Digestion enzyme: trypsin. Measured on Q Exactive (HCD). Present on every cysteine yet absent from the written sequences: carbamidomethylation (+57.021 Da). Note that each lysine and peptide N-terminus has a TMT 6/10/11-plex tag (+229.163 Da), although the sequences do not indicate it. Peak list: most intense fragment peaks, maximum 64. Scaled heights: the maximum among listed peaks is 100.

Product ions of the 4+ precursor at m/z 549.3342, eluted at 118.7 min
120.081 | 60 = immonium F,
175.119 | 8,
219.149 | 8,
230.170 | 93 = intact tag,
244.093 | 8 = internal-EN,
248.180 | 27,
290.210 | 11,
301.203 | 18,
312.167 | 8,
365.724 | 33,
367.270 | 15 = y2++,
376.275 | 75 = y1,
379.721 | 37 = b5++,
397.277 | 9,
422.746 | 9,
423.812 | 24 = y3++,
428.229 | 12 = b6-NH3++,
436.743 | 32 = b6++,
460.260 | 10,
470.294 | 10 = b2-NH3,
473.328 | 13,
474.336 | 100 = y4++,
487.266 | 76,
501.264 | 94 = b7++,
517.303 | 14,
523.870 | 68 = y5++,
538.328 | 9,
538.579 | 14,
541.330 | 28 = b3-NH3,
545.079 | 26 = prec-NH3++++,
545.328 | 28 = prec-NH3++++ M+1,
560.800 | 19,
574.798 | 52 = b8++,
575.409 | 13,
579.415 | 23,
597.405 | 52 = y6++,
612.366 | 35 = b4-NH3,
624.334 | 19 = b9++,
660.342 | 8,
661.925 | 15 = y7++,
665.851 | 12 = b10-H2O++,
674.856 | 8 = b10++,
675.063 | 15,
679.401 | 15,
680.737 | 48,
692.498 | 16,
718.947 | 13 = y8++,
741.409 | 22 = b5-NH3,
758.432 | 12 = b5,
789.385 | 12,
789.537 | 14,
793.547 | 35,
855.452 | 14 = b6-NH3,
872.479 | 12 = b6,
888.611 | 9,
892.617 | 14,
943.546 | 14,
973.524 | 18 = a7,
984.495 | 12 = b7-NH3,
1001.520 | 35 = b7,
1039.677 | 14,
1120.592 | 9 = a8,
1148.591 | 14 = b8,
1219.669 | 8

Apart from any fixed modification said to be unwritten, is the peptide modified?
No reportable modification.

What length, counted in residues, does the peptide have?
Residue count: 13.

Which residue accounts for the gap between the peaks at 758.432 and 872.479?
gap=114.047; residue=asparagine (N); residue mass=114.043

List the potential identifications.
RTAAENEFVTLKK - 99%